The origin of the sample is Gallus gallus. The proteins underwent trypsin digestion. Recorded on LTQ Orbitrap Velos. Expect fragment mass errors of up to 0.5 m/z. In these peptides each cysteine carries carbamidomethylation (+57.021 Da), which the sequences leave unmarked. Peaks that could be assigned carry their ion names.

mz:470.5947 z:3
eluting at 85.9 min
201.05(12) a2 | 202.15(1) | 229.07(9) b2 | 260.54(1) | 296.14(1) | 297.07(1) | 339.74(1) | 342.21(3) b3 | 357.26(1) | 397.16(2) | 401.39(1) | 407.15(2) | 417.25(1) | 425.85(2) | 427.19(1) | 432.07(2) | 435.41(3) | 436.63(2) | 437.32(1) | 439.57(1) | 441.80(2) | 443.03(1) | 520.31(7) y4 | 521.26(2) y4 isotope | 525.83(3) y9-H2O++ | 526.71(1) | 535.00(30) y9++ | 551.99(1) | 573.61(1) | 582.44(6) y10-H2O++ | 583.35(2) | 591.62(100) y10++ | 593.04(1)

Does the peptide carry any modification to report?
Yes, the peptide carries oxidation on M10.

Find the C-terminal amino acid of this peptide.
The residue is lysine (K).

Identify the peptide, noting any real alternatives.
  DLLFKDSAIM[Oxidation]LK 99%

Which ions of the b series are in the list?
b2 and b3.

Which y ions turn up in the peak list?
y4, y9 and y10.